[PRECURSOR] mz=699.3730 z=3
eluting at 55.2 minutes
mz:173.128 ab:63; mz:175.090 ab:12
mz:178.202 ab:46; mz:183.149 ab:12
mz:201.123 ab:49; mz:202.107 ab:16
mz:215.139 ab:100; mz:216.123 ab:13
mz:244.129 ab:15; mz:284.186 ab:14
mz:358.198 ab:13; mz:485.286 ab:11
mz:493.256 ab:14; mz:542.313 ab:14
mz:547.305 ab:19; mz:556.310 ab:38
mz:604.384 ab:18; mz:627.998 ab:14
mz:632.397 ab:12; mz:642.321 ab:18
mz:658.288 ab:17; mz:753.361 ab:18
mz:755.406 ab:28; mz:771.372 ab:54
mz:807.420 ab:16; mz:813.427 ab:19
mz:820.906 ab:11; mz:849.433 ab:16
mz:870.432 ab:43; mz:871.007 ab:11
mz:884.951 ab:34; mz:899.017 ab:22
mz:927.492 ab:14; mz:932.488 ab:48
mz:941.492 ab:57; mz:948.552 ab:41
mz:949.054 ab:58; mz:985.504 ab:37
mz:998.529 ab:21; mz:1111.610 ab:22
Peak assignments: 215.139 [y2], 985.504 [y9], 493.256 [y9++], 642.321 [b6], 755.406 [b7], 870.432 [b8], 998.529 [b9], 1111.610 [b10], 556.310 [b10++], 820.906 [b15++], 884.951 [b16++], 941.492 [b17++], 547.305 [b10-H2O++], 932.488 [b17-H2O++], 244.129 [internal DK], 658.288 [internal PDEGMK]
Sequence: ERDAAVLDKIPDEGMKIPV (confidence 0.90)
Mods: none; Chemical formula: C91H154N24O30S; Precursor mass error: -0.6 ppm; Intensity explained: 48%; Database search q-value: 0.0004; Protein match: Uncharacterized protein (LOC112292110, A9SNX1); Residues: 293-311; Organism: Physcomitrium patens; Observed mass: 2095.097 Da

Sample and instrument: Sample: Physcomitrium patens. These peptides were analyzed without prior protease digestion. Spectra from Q Exactive HF, fragmentation method HCD.